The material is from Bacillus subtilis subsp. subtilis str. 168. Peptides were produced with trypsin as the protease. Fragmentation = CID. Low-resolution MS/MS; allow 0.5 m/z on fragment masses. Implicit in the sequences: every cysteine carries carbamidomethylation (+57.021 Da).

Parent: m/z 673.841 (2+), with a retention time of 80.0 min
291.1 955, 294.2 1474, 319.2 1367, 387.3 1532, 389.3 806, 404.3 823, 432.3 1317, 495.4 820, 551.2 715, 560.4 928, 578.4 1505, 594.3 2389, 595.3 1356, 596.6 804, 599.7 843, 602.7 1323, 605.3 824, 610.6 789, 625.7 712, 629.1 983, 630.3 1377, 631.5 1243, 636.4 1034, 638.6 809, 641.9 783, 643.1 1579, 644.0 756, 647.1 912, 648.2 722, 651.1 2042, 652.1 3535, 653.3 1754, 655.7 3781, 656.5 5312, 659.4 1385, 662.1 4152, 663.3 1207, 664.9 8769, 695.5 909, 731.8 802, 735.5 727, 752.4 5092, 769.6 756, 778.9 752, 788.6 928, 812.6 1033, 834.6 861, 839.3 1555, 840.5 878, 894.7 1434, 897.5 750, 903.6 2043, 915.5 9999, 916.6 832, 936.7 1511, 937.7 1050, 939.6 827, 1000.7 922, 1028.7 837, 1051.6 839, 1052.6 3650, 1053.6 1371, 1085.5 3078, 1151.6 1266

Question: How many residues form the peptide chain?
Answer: 13 amino acid residues.

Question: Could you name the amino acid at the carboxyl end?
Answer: Residue: lysine (K).

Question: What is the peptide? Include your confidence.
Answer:
* FNGLYGTGFVSGK (0.99)

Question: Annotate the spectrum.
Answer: 291.1 [a3 or y3], 319.2 [b3], 404.3 [a4], 432.3 [b4], 594.3 [y6], 664.9 [parent-H2O²⁺], 695.5 [y7], 752.4 [y8], 897.5 [y9-H2O], 915.5 [y9], 916.6 [y9 13C], 1028.7 [y10], 1085.5 [y11]

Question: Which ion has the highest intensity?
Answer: m/z: 915.5 | Ion: y9 | Description: the last 9 residues (YGTGFVSGK), charge 1+

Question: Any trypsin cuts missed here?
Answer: None.

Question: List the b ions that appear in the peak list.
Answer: b3 and b4.

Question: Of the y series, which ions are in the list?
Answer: y6, y7, y8, y9, y10 and y11.